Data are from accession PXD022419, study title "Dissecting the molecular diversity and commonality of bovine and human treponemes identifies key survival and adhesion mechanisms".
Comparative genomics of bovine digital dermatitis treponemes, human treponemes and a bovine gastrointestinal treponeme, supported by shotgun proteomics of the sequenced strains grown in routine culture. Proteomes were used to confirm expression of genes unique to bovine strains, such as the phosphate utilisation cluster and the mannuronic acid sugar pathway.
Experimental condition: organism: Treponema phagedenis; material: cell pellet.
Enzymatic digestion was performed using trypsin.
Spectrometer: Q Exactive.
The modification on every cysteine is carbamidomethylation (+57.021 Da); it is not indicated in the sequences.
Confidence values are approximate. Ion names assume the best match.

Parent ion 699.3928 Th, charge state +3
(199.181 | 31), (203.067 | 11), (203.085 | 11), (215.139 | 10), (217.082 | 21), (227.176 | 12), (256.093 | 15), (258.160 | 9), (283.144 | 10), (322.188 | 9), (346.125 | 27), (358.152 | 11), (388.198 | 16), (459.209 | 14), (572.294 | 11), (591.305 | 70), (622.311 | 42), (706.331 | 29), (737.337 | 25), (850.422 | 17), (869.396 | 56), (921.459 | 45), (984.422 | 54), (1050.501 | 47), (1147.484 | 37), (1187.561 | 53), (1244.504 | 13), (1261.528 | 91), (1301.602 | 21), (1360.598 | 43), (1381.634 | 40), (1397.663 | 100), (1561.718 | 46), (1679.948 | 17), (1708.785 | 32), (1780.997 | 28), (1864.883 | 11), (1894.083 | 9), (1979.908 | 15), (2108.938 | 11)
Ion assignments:
1781.00	y(15)
1679.95	y(14)
203.09	b(2)
1894.08	y(16)
Candidates:
  MAITALQTLDKDHIWVLK - 60%
Observed mass: 2095.157 Da
Looks chimeric with: IITDEIEDGVFYPNHEAIDFYHR/4 at m/z 699.09, with b(2) 227.18, b(5) 572.29, y(4) 622.31, y(5) 737.34, y(6) 850.42, y(7) 921.46, y(8) 1050.50, y(9) 1187.56, y(10) 1301.60, y(12) 1561.72, y(13) 1708.79, y(15) 1864.88, y(16) 1979.91, y(17) 2108.94